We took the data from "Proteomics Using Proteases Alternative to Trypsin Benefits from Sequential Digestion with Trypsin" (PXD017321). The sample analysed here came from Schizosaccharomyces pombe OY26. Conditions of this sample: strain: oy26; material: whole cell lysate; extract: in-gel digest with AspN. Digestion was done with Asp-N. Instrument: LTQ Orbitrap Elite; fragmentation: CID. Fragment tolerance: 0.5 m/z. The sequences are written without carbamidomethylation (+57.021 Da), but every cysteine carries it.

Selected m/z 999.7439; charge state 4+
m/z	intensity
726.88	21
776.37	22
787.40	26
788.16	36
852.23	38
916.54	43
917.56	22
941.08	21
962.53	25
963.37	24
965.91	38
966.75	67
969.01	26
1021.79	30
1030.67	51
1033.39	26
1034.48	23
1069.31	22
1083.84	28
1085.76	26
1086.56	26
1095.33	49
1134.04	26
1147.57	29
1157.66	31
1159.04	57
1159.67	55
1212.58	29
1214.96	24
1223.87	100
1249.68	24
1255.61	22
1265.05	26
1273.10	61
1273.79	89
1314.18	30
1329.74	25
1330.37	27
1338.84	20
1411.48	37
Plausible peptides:
1) DLHGILVVEQAYIVEEQEVEEPVETSPEEEAEKKT, probability 90%
Theoretical neutral mass: 3994.9423 Da | Mass error: +1.1 ppm | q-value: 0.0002 | Protein: Heat shock protein homolog pss1 (pss1, O59838) | Residues: 490-524 | Protein's organism: Schizosaccharomyces pombe | Stretches of unproven order: D1-A11, E16-Q17, P22-T35
Matched peaks:
787.40  y14(2+)
916.54  y16(2+)
965.91  y17(2+)
969.01  b17(2+)
1030.67  y18(2+)
1033.39  b18(2+)
1086.56  b10-H2O
1147.57  y10 or b20(2+)
1157.66  b11-H2O
1159.04  y20(2+)
1212.58  b21(2+)
1223.87  y21(2+)
1273.10  y22(2+)
1329.74  y23(2+)
1338.84  b12
1411.48  y24(2+)